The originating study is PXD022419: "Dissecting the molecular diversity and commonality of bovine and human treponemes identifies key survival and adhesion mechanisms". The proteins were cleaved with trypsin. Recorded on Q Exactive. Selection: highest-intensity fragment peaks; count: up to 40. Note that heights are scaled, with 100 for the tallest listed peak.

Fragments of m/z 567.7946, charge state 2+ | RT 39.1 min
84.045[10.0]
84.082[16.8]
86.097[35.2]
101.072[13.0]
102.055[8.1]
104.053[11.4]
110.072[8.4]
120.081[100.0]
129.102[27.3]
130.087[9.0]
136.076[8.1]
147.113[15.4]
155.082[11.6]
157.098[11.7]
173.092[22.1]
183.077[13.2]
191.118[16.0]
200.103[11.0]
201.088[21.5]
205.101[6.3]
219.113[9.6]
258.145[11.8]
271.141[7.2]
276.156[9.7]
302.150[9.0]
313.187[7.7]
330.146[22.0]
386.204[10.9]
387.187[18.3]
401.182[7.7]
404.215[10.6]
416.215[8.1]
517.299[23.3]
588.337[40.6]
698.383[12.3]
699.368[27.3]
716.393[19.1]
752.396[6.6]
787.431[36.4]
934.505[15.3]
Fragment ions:
147.113: y1
276.156: y2
404.215: y3
517.299: y4
588.337: y5
716.393: y6
787.431: y7
934.505: y8
201.088: b2
129.102: y1-H2O
130.087: y1-NH3
258.145: y2-H2O
386.204: y3-H2O
387.187: y3-NH3
698.383: y6-H2O
699.368: y6-NH3
183.077: b2-H2O
330.146: b3-H2O
401.182: b4-H2O
102.055: a1
173.092: a2
191.118: int(AF-CO)
200.103: int(AQ)
219.113: int(AF)
271.141: int(AQA)
313.187: int(QAL)
84.045: Imm-E-H2O
84.082: Imm-K-NH3
86.097: Imm-L/I
101.072: Imm-Q
120.081: Imm-F
Peptide candidates:
1. EAFAQALQEK, probability 0.99
Modifications: none; Precursor error: +2.6 ppm